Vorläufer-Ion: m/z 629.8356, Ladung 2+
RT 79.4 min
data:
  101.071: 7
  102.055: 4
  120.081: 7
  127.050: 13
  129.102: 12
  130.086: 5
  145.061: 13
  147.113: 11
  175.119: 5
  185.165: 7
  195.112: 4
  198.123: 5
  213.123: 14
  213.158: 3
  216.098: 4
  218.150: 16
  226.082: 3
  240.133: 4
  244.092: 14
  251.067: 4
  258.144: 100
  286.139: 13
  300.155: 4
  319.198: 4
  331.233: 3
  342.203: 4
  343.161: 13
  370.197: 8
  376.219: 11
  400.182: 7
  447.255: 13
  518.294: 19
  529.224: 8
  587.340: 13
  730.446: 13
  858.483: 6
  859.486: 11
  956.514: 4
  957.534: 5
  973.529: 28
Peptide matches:
1. [+57.0215]-DINEVIAAGTAK (confidence 0.60)
2. D[+57.0215]INEVIAAGTAK (confidence 0.10)
Too few site-determining ions to place the modification firmly.
Neutral mass: 1257.657 Da
Peak assignments for the first candidate:
imm E 102.06
y1-H2O 129.10
y1-NH3 130.09
a1 145.06
y1 147.11
internal VI-CO 185.17
internal VI 213.16
internal NE-CO 216.10
y2 218.15
internal NE-H2O 226.08
internal NE 244.09
a2 258.14
b2 286.14
y3 319.20
internal EVI 342.20
internal NEV 343.16
y4 376.22
b3 400.18
y5 447.26
y6 518.29
b4 529.22
y8 730.45
y9 859.49
y10 973.53

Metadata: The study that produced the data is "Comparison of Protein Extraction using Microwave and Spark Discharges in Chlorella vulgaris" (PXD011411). organism=Chlorella vulgaris. Recorded for this sample: material: whole cells; treatment: spark discharge; extract: pellet; time: directly processed. Digestion was done with trypsin. Mass spectrometer: Q Exactive. Fragmentation method: HCD.